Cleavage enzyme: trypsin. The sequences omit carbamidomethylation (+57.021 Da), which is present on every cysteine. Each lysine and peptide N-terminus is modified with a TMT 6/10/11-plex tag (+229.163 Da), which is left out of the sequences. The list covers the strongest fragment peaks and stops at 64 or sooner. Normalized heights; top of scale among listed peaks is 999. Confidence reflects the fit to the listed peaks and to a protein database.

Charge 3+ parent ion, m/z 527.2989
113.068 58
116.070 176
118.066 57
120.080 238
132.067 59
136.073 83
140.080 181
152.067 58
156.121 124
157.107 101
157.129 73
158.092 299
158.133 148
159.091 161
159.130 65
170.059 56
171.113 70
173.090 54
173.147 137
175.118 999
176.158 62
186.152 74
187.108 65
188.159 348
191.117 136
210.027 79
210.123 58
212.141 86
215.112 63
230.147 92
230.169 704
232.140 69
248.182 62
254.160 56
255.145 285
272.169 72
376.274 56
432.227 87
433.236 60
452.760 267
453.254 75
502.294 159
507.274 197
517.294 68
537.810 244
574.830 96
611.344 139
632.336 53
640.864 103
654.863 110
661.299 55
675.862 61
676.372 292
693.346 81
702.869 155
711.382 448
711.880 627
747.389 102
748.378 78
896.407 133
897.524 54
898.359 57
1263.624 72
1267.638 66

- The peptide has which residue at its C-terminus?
  Arginine [R].

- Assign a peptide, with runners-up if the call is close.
  SDKDVAFSPR 99%

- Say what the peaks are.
  175.118: y1
230.169: tag ion
158.092: y1-NH3
676.372: y6
255.145: y2-NH3
452.760: b4^2
537.810: b6^2
120.080: F immonium
502.294: b5^2
611.344: b7^2
654.863: b8^2
157.107: y1-H2O
574.830: y8^2
432.227: b2
272.169: y2
254.160: y2-H2O
632.336: y9^2

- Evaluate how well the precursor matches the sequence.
  Compared with the calculated m/z (527.2997), the error amounts to -1.4 ppm.

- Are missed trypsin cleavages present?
  The count is 1, after K3.

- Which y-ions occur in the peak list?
  y1, y2, y6, y8 and y9.